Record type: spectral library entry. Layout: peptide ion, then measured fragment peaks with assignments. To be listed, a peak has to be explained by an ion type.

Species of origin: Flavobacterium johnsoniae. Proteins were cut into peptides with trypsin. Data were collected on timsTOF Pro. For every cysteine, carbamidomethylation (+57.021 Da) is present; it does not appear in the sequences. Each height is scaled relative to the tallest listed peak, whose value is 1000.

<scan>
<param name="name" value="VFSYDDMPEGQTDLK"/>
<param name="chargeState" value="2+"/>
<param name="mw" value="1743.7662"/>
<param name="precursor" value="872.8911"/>
<masses>219.149 235.106 247.143 316.163 476.264 479.228 481.155 612.263 661.351 727.293 740.818 749.822 814.849 840.326 858.328 887.448 1018.482 1019.492 1133.512 1248.540 1498.627 1645.697</masses>
<heights>40 76 61 85 79 67 102 150 47 67 69 38 46 38 167 1000 46 48 97 66 172 163</heights>
<annotation>"a2" "int(FS)" "b2" "b3-H2O" "y4" "b4-H2O" "int(SYDD)" "b5" "y6" "b6" "y13-H2O(2+)" "y13(2+)" "y14-NH3(2+)" "b7-H2O" "b7" "y8" "y9" "y9 13C" "y10" "y11" "y13" "y14"</annotation>
</scan>
Match confidence: 0.99

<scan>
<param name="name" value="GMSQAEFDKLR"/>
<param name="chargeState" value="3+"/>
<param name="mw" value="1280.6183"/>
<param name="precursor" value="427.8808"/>
<masses>258.095 395.216 416.296 495.260 531.320 547.284 661.374 678.395 807.441 878.474</masses>
<heights>75 181 200 846 391 99 63 788 632 1000</heights>
<annotation>"b3-H2O" "y6-H2O(2+)" "y3" "y8-NH3(2+)" "y4" "y9(2+)" "y5-NH3" "y5" "y6" "y7"</annotation>
</scan>
Match confidence: 0.99